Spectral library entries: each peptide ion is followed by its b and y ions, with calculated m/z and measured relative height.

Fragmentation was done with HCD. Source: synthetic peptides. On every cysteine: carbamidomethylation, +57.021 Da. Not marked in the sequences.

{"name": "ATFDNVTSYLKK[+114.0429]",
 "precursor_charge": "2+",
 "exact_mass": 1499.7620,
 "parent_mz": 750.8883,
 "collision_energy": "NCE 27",
 "data": [[173.092, 100, "b2"], [261.156, 190, "y1"], [389.251, 270, "y2"], [435.187, 80, "b4"], [502.335, 150, "y3"], [533.798, 10, "y8²⁺"], [549.230, 90, "b5"], [591.312, 10, "y9²⁺"], [648.299, 180, "b6"], [664.846, 150, "y10²⁺"], [665.398, 140, "y4"], [715.370, 50, "y11²⁺"], [749.346, 30, "b7"], [752.430, 310, "y5"], [853.478, 999, "y6"], [952.546, 180, "y7"], [999.442, 20, "b9"], [1066.589, 160, "y8"], [1112.526, 20, "b10"], [1181.616, 160, "y9"], [1328.684, 70, "y10"]]}

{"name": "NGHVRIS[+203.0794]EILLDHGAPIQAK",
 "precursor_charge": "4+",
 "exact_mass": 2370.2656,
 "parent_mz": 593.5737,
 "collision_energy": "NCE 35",
 "data": [[147.113, 719, "y1"], [218.150, 749, "y2"], [309.131, 250, "b3"], [339.196, 360, "b6²⁺"], [346.208, 120, "y3"], [411.235, 539, "y8²⁺"], [468.749, 110, "y9²⁺"], [525.291, 250, "y10²⁺"], [556.345, 849, "y5"], [564.300, 240, "b5"], [581.833, 80, "y11²⁺"], [605.983, 90, "b15³⁺"], [684.404, 999, "y7"], [718.399, 120, "b11²⁺"], [821.463, 380, "y8"], [936.490, 440, "y9"], [1049.574, 110, "y10"]]}

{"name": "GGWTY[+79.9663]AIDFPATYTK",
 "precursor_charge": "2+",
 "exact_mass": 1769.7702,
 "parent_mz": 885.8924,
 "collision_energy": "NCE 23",
 "data": [[147.113, 30, "y1"], [248.160, 100, "y2"], [301.130, 170, "b3"], [402.177, 190, "b4"], [411.224, 150, "y3"], [512.271, 90, "y4"], [583.309, 30, "y5"], [645.207, 130, "b5"], [680.361, 999, "y6"], [716.244, 280, "b6"], [735.831, 579, "y12²⁺"], [827.430, 619, "y7"], [828.871, 380, "y13²⁺"], [829.328, 370, "b7"], [942.457, 989, "y8"], [944.355, 180, "b8"], [1055.541, 529, "y9"], [1091.423, 220, "b9"], [1126.578, 729, "y10"], [1259.513, 30, "b11"], [1369.608, 370, "y11"], [1470.655, 140, "y12"]]}

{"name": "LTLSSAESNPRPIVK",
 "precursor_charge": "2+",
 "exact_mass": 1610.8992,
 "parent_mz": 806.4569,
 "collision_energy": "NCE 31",
 "data": [[147.113, 237, "y1"], [215.139, 491, "b2"], [246.181, 135, "y2"], [415.255, 85, "b4"], [456.318, 254, "y4"], [520.298, 17, "y9²⁺"], [555.817, 34, "y10²⁺"], [573.324, 17, "b6"], [599.333, 135, "y11²⁺"], [612.419, 51, "y5"], [642.849, 390, "y12²⁺"], [699.391, 525, "y13²⁺"], [702.367, 51, "b7"], [709.472, 694, "y6"], [749.915, 220, "y14²⁺"], [823.515, 305, "y7"], [903.442, 17, "b9"], [910.547, 643, "y8"], [1039.589, 576, "y9"], [1110.627, 660, "y10"], [1156.596, 203, "b11"], [1197.659, 762, "y11"], [1284.691, 999, "y12"], [1366.733, 68, "b13"], [1397.775, 339, "y13"], [1465.801, 85, "b14"], [1498.822, 51, "y14"]]}